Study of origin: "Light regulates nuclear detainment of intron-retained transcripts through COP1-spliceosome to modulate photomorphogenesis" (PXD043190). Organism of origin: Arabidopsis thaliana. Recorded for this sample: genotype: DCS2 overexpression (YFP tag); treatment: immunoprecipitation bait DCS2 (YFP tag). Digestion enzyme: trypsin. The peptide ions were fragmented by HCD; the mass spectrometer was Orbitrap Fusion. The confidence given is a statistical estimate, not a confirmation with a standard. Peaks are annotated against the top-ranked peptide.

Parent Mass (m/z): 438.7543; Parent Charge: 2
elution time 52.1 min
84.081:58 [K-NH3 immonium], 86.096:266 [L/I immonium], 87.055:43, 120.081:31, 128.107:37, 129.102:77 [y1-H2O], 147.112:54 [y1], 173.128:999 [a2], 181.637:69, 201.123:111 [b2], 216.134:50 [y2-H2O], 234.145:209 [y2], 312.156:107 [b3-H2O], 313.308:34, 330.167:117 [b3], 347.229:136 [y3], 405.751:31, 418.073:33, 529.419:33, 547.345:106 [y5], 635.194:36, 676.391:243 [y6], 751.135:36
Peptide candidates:
- SLESIISK	very high
Elemental formula: C38H69N9O14; Calculated monoisotopic mass: 875.4964 Da; Precursor mass error: -2.7 ppm; Bond coverage: 5 of 7; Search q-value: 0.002; Termini: one end was not made by the enzyme